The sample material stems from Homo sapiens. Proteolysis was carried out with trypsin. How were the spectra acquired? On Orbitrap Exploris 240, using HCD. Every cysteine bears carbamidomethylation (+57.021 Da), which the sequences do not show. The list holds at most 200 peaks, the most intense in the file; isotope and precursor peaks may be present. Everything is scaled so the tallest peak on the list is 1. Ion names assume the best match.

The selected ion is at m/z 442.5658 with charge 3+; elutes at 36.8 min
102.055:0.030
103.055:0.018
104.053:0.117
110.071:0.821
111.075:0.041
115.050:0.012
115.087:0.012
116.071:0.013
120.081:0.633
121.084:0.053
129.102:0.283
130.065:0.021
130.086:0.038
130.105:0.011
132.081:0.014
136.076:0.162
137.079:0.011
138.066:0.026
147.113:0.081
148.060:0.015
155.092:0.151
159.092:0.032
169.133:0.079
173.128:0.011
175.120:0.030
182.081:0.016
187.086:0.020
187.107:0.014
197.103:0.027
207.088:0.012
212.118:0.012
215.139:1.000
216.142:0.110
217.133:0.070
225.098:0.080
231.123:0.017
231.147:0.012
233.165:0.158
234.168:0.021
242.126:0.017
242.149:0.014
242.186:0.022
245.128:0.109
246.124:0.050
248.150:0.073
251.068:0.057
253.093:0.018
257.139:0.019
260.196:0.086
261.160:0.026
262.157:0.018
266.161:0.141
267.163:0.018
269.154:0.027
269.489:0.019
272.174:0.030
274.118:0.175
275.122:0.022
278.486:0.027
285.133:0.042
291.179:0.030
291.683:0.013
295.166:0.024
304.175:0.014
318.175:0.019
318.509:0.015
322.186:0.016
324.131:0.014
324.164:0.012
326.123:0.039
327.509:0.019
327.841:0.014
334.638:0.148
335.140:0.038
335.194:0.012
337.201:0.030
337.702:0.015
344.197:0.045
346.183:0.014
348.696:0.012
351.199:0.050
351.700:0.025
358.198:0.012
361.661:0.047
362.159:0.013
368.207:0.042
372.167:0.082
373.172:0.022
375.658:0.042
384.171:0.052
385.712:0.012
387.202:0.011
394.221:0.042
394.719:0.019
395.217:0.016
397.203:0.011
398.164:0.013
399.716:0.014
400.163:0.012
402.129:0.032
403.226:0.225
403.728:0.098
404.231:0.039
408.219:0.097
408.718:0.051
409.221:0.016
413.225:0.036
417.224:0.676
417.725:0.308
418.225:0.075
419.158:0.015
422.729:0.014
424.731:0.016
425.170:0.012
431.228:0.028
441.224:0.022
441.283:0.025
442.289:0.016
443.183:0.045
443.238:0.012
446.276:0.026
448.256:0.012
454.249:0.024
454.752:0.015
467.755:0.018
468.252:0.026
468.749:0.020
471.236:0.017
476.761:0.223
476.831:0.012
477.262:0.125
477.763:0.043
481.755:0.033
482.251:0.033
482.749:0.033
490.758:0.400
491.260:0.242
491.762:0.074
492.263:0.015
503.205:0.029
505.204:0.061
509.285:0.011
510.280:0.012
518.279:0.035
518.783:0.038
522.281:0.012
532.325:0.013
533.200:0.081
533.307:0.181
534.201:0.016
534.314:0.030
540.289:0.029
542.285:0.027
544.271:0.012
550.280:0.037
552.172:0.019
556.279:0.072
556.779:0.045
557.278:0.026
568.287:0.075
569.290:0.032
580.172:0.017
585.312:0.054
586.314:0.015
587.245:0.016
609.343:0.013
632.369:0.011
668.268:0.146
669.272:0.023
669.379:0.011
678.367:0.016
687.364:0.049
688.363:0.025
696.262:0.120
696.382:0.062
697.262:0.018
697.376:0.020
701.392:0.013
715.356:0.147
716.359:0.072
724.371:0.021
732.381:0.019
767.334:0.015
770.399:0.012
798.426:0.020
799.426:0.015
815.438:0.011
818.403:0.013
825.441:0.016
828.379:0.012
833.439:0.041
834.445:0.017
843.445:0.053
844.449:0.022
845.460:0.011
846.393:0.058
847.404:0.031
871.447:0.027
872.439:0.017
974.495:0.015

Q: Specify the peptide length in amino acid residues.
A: It contains 11 residues.

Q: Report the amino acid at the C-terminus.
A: V = valine.

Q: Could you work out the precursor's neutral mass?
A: Neutral mass = 3 × (m/z − 1.00728) = 1324.676 Da.

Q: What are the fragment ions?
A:
215.139,y2 +PV
346.183,y3 +M
266.161,b2 +HK
510.280,b4 +PF
696.382,b6 +VS
348.696,b6 2+
833.439,b7 +H
417.224,b7 2+
490.758,b8 2+ +F
556.279,b9 2+ +M
248.150,b2-H2O
678.367,b6-H2O
815.438,b7-H2O
408.219,b7-H2O 2+
481.755,b8-H2O 2+
187.107,int VS
197.103,int SH-CO
207.088,int SH-H2O
217.133,int PF-CO
225.098,int SH
245.128,int PF
257.139,int HF-CO
285.133,int HF
324.164,int VSH
344.197,int PFV
372.167,int SHF
431.228,int PFVS
471.236,int FVSH
503.205,int SHFM
568.287,int PFVSH
715.356,int PFVSHF
104.053,imm M
110.071,imm H
120.081,imm F
111.075,imm H M+1
121.084,imm F M+1
216.142,y2 M+1
267.163,b2 M+1
373.172,int SHF M+1
408.718,b7-H2O 2+ M+1
409.221,b7-H2O 2+ M+2
417.725,b7 2+ M+1
418.225,b7 2+ M+2
491.260,b8 2+ M+1
491.762,b8 2+ M+2
492.263,b8 2+ M+3
556.779,b9 2+ M+1
557.278,b9 2+ M+2
569.290,int PFVSH M+1
716.359,int PFVSHF M+1
834.445,b7 M+1

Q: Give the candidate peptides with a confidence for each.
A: {"HKPFVSHFMPV": "firm, 98%"}

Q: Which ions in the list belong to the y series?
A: y2 and y3.